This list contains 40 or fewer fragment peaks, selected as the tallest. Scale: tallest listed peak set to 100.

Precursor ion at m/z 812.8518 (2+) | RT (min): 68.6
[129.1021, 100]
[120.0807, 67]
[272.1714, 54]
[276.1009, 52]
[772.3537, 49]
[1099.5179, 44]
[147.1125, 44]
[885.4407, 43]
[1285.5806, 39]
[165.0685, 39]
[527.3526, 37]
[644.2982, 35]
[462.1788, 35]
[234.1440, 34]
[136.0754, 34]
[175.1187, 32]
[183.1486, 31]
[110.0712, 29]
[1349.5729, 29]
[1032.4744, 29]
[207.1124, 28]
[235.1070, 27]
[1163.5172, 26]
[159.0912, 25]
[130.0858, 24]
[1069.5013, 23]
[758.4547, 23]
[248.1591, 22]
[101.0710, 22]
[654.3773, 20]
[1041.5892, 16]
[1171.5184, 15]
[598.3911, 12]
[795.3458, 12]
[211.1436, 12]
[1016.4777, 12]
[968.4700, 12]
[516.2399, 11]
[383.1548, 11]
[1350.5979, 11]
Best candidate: M(ox)QWMM(ox)LQQDEPR (0.80) / M(ox)QWM(ox)MLQQDEPR (0.20)
These differ only in where the modification sits.
Protein match: GDP-mannose 4,6-dehydratase (gmd, Q06952)
Position in protein: 237-248
Organism: Vibrio cholerae
What each peak is for the leading candidate: 101.07 (imm Q) | 159.09 (imm W) | 175.12 (y1) | 272.17 (y2) | 276.10 (b2) | 462.18 (b3) | 516.24 (y4) | 644.30 (y5) | 772.35 (y6) | 885.44 (y7) | 1032.47 (y8) | 1099.52 (y9-CH4SO) | 1163.52 (y9)

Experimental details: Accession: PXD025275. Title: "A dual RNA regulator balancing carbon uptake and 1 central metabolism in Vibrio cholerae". The sample analysed here came from Vibrio cholerae O1 biovar El Tor str. N16961. The sample: material: cell lysate immunoprecipitate; genotype: wild type with empty vector control; treatment: anti-FLAG pull-down; medium: LB; time: mid-log phase. Digestion protease: trypsin. Fragment spectra were generated by HCD and measured on Q Exactive Plus.